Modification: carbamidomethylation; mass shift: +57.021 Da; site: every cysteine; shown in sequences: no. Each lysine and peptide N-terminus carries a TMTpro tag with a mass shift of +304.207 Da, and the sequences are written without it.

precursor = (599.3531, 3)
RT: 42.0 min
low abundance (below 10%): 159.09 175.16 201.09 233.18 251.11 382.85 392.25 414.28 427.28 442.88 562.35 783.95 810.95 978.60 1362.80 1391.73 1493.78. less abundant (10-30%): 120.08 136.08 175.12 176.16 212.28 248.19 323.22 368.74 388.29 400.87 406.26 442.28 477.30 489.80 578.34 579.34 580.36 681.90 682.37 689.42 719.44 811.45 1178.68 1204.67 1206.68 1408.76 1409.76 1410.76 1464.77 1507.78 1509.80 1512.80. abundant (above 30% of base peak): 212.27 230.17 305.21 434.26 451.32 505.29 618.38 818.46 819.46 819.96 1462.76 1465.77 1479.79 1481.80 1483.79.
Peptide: EAIAELEREK
Conf.: 99%
Close rivals: none found
Mods: only the fixed ones
Elemental formula: C66[13C]14H136N16[15N]4O25
Monoisotopic mass: 1795.0337 Da
Precursor error: +2.1 ppm
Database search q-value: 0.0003
Order not fixed by the main ion series: L6-E7
Labelled peaks: cleaved tag (305.21); y3^2 (368.74); a1 (406.26); b1 (434.26); y1 (451.32); a2 (477.30); y5^2 (489.80); b2 (505.29); y2-H2O (562.35); y2 (580.36); b3 (618.38); y9^2 (681.90); b4 (689.42); y3-NH3 (719.44); b5 (818.46); y5 (978.60); y7 (1178.68); y9 (1362.80)

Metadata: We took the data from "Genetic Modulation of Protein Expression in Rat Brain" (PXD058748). The sample was prepared from Rattus norvegicus. Experimental condition: material: whole brain. The digesting enzyme was trypsin. Acquired on Orbitrap Fusion with HCD.